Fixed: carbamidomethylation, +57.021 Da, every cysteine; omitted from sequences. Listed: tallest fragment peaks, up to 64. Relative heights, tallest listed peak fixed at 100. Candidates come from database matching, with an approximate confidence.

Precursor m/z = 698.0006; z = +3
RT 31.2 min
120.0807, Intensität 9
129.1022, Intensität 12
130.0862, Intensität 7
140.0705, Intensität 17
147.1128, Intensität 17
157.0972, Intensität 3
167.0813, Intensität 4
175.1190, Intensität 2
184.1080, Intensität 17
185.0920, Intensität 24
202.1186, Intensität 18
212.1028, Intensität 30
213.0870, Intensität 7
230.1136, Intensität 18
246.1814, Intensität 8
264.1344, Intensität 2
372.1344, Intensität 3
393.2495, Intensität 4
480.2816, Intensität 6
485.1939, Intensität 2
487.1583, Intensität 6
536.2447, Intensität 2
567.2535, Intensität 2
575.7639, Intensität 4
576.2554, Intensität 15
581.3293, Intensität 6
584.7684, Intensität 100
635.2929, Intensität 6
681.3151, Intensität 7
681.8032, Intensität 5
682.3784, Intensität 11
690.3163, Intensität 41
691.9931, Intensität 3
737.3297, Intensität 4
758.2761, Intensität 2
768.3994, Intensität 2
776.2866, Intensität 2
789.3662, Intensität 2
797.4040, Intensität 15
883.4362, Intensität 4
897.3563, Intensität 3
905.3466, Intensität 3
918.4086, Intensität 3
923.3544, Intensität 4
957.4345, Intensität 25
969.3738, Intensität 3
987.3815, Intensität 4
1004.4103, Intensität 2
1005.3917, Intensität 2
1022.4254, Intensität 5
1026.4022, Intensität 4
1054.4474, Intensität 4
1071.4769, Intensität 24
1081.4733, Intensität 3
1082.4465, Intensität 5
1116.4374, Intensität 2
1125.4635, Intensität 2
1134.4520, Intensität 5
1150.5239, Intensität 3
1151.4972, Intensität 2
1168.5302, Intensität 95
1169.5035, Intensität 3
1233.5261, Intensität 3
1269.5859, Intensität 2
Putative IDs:
1. LPACPRQTPNCDTTSFVK (0.99)
Modified residues: only the fixed ones
Chemical formula: C88H142N26O29S2
Mass error: -3.7 ppm
Share of listed intensity explained: 78%
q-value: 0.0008
Neutral mass: 2090.980 Da
Residues whose order the peaks leave open: L1-Q7
Assigned peaks: imm. F (120.08), y1-H2O (129.10), y1-NH3 (130.09), y1 (147.11), int PN-CO (184.11), int QT-CO (202.12), int PN (212.10), int QT (230.11), y2 (246.18), int PNC (372.13), y3 (393.25), y4 (480.28), int PNCD (487.16), y9 2+ (536.24), y10-H2O 2+ (575.76), y10-NH3 2+ (576.26), y5 (581.33), y10 2+ (584.77), y11 2+ (635.29), y6 (682.38), y12-H2O 2+ (690.32), parent-H2O 3+ (691.99), y7 (797.40), y8 (957.43), y9-NH3 (1054.45), y9 (1071.48), y10-H2O (1150.52), y10-NH3 (1151.50), y10 (1168.53), y11 (1269.59)

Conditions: Species: Dicentrarchus labrax. Serum proteins run briefly into SDS-PAGE, excised as a single band, trypsin digested; peptides separated by reverse-phase nanoLC (Vanquish Neo) and analysed label-free on an Orbitrap Exploris 480. Recorded for this sample: material: blood serum. The digestion used trypsin. The experiment used Orbitrap Exploris 480 as its mass spectrometer.